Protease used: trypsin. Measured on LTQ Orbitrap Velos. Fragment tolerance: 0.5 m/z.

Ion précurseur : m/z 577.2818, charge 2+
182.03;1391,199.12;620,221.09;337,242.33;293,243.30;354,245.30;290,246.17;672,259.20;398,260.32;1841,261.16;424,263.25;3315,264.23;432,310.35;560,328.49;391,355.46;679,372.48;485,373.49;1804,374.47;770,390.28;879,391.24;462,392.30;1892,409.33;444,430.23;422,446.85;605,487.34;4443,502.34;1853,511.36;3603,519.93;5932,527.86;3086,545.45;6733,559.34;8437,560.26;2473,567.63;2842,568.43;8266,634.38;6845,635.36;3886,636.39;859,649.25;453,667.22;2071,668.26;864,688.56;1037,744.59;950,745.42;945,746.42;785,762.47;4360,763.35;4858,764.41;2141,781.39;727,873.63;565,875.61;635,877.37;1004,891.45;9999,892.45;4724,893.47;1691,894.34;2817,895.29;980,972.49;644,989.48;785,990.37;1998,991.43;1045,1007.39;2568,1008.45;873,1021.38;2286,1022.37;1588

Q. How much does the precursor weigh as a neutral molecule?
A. In daltons, 1152.549, from (m/z − 1.00728) × 2.

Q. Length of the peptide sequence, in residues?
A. It contains 9 residues.

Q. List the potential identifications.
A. DM[+15.9949]EQFNLLK [0.99]

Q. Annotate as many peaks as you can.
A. y(2) 260.32; b(2) 263.25; b(3) 392.30; y(4) 487.34; y(8)++ 519.93; precursor-H2O++ 568.43; y(5) 634.38; b(5)-H2O 649.25; b(5) 667.22; b(5) isotope 668.26; y(6) 762.47; b(6)-H2O 763.35; b(6)-H2O isotope 764.41; b(6) 781.39; b(7)-NH3 877.37; y(7) 891.45; y(7) isotope 892.45; b(7) 894.34; b(7) isotope 895.29; b(8)-H2O 989.48; b(8)-NH3 990.37; b(8)-NH3 isotope 991.43; b(8) 1007.39; b(8) isotope 1008.45

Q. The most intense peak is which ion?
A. For m/z 891.45, the assignment is y(7): the last 7 residues (EQFNLLK), charge 1+.